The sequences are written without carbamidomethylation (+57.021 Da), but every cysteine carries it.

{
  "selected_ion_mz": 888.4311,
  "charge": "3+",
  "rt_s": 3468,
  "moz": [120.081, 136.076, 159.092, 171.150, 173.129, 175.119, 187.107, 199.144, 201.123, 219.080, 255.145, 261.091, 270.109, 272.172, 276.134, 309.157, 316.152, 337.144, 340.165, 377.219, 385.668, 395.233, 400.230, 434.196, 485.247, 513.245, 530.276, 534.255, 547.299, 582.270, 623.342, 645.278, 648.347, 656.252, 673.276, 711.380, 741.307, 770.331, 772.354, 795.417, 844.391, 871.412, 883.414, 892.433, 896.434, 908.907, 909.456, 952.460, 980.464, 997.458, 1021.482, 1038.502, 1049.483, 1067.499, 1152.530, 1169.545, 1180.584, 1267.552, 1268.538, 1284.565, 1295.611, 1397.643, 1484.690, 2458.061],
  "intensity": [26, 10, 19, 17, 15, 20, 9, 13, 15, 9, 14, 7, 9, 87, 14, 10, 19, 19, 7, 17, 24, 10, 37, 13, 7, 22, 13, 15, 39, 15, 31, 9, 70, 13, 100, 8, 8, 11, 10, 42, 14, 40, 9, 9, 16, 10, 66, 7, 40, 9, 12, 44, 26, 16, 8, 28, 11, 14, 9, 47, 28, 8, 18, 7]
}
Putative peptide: VVPPNGFCPPLSIDMENFTFQPR with an M+1 precursor (99%)
Elemental formula: C121H180N30O34S2; Theoretical neutral mass: 2661.2720 Da; Backbone bonds with an ion: 15 of 22; Neutral mass: 2662.271 Da (M+1 peak)
Assigned peaks:
  673.276 int(PPNGFC)
  272.172 y2
  648.347 y5
  909.456 y7
  1284.565 y10
  1038.502 y8
  795.417 y6
  871.412 b8
  547.299 y4
  400.230 y3
  623.342 int(PPLSID)
  1169.545 y9
  120.081 immonium F
  513.245 int(PPNGF)
  175.119 y1
  316.152 int(SID)
  1484.690 y12
  171.150 a2
  896.434 y15++
  173.129 int(LS-CO)
  201.123 int(LS)
  1267.552 y10-NH3
  255.145 y2-NH3
  276.134 int(FQ)
  530.276 y4-NH3
  199.144 b2
  1021.482 y8-NH3
  309.157 int(PPN)
  892.433 y7-NH3
  711.380 b7
  1397.643 y11
  261.091 int(ME)

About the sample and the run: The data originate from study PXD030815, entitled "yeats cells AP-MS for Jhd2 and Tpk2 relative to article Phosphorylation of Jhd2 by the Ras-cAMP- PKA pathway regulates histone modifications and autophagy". Biological source: Saccharomyces cerevisiae. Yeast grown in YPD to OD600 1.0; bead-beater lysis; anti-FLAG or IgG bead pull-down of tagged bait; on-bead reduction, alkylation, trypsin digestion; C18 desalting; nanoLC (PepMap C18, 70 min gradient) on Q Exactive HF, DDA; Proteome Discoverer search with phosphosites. Sample conditions: material: affinity-purified protein complexes from cell lysate; medium: YPD rich medium; time: grown to OD600 1.0; extract: anti-FLAG or IgG bead affinity purification, on-bead trypsin digest. Protein digestion was performed with trypsin. Instrument: Q Exactive HF, HCD.